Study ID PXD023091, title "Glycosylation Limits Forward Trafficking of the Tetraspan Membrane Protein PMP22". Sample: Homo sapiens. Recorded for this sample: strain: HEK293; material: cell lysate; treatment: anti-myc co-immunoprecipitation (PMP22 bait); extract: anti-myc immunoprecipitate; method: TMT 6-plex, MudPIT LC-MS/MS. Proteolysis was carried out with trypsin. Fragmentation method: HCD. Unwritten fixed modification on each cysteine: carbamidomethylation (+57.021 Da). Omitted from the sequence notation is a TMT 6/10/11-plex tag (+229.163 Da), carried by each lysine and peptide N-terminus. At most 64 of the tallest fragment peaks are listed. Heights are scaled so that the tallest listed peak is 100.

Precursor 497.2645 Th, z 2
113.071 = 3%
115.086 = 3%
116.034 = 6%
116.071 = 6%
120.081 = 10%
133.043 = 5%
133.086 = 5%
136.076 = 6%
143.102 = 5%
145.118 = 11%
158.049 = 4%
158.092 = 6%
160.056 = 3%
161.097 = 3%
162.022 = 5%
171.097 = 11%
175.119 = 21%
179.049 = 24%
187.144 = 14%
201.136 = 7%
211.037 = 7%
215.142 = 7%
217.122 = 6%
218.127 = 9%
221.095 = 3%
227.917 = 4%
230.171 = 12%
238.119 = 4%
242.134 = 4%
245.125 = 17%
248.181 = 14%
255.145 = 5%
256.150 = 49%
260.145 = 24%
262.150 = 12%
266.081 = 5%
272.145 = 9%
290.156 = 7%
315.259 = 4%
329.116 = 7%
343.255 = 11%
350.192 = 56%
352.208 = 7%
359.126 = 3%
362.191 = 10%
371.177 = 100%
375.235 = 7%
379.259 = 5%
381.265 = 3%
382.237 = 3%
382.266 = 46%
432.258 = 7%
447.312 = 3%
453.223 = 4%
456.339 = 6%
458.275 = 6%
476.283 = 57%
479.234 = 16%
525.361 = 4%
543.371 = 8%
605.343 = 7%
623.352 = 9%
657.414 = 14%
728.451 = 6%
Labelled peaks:
179.05	y1
266.08	y2
343.26	b1
456.34	b2
543.37	b3
657.41	b4
728.45	b5
525.36	b3-H2O
315.26	a1
133.04	C(cam) immonium
230.17	intact tag
Sequences that fit:
  IISNASC (very likely)
Mods: only the fixed ones
Precursor mass error: -1.9 ppm
Backbone bonds with an ion: 6 of 6
Peptide ends: one end was not made by the enzyme